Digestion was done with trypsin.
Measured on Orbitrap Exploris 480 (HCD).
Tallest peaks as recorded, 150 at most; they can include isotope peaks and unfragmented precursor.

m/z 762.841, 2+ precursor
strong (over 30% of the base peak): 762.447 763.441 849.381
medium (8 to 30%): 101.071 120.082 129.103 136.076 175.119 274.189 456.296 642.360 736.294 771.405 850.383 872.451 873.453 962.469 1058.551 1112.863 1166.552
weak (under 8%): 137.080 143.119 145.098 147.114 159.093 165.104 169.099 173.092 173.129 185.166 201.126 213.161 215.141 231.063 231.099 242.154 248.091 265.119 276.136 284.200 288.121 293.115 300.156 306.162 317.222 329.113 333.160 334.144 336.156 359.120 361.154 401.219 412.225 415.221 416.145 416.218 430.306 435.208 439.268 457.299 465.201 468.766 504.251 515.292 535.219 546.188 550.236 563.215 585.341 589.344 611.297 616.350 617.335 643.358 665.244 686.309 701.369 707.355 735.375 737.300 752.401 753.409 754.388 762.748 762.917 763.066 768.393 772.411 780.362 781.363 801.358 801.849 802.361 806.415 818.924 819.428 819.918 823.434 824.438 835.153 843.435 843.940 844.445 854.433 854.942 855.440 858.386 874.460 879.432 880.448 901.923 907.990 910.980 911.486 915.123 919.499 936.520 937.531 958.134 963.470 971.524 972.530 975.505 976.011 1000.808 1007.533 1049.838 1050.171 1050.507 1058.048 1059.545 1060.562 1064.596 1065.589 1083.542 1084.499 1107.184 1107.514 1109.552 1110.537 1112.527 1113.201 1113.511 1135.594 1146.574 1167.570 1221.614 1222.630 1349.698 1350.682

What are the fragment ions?
101.071: imm. Q | 120.082: imm. F | 175.119: y1 | 231.063: b2 | 300.156: int LAD | 306.162: y2 | 333.160: int QGF | 359.120: b3 | 416.145: b4 | 435.208: y3 | 535.219: a5 | 546.188: b5-NH3 | 550.236: y4 | 563.215: b5 | 665.244: y5 | 736.294: y6 | 737.300: y6 M+1 | 849.381: y7 | 850.383: y7 M+1 | 962.469: y8 | 963.470: y8 M+1 | 1109.552: y9 | 1166.552: y10

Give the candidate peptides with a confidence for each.
DDQGFILADDEMR (0.99)
Probably mixed in: VLAENGPAALQYSVTEGEPALR, charge 3, m/z 762.40; its peaks: 213.161: b2 | 284.200: b3 | 456.296: y4 | 585.341: y5 | 642.360: y6 | 752.401: b8 | 771.405: y7 | 823.434: b9 | 872.451: y8 | 936.520: b10 | 971.524: y9 | 1058.551: y10 | 1221.614: y11